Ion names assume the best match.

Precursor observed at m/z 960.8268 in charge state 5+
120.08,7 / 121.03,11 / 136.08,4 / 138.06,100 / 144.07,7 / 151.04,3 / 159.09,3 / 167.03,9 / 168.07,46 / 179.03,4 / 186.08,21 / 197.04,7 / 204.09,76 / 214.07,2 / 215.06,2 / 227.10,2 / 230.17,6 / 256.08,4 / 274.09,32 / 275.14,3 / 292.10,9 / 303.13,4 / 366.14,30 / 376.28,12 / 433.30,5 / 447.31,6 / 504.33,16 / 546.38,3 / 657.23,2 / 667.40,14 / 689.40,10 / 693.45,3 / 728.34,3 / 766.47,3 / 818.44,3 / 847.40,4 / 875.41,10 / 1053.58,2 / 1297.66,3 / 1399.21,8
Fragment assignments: 120.08 imm(F), 136.08 imm(Y), 138.06 ox HexNAc fragment, 144.07 ox HexNAc fragment, 168.07 ox HexNAc-2H2O, 186.08 ox HexNAc-H2O, 204.09 ox HexNAc, 230.17 whole tag, 274.09 ox NeuAc-H2O, 292.10 ox NeuAc, 366.14 ox HexHexNAc, 376.28 y1, 447.31 y2, 504.33 y3, 657.23 ox HexHexNAcNeuAc, 667.40 y4, 766.47 y5, 1053.58 y8, 1297.66 Y0(2+), 1399.21 Y1(2+)
Proposed peptide: (+229.16)-SLTFN(+2204.77)ETYQDISEAVYGAK(+229.16) via the M+1 peak
Reliability: 0.90
Other possibilities: n/a
Modified residues: a TMT 6/10/11-plex tag on the N-terminus, an N-glycan of composition HexNAc4Hex5NeuAc2 on N5 and a TMT 6/10/11-plex tag on K19
Calculated mass: 4798.1042 Da
Explained intensity: 81%
Bond coverage: 6 of 18
Neutral mass: 4799.098 Da (M+1 peak)
Residues the ladder does not order: S1-I11, S12-A14

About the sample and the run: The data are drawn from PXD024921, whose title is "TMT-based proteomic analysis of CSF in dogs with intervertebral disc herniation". The sample originates from Canis lupus familiaris. The sample: material: cerebrospinal fluid; multiplexed groups: intervertebral disc herniation and healthy control, with pooled internal standard. Protease: trypsin. Which instrument? Q Exactive Plus.